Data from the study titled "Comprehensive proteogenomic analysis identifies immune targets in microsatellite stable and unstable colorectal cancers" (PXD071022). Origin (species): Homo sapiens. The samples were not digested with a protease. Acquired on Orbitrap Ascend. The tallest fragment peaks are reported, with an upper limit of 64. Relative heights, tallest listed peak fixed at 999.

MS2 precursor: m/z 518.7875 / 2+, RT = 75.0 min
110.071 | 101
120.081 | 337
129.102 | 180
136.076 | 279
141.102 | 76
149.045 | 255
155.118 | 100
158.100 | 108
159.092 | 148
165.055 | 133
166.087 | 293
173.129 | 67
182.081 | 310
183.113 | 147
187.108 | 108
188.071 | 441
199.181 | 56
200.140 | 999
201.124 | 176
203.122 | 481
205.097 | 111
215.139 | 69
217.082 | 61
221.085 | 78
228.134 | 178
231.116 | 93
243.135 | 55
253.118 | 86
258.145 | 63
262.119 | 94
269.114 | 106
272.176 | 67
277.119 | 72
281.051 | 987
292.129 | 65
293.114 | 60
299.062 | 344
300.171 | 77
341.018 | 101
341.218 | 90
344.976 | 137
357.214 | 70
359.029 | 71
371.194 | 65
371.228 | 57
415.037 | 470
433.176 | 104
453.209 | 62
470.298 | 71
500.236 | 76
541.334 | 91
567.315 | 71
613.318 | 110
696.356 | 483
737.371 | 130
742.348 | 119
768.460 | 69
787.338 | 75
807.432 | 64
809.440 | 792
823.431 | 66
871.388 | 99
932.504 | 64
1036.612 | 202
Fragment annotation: y1 +Y 182.081, y2 +S 269.114, y5 +KVA 567.315, y6 +E 696.356, y7 +I 809.440, b2 +NL 228.134, b3 +I 341.218, b7 768.460, a2 200.140, int VAS 258.145, int EKV 357.214, int IEK 371.228, int IEKV 470.298, Y immonium 136.076
Proposed peptide: NLIEKVASY
Confidence: 99%
PTMs: none
Theoretical neutral mass: 1035.5601 Da
Error: +0.4 ppm
Backbone bonds with an ion: 5 of 8
Protein: Complement factor B (CFB, P00751)
Species: Homo sapiens
Stretches of unproven order: N1-L2, K5-A7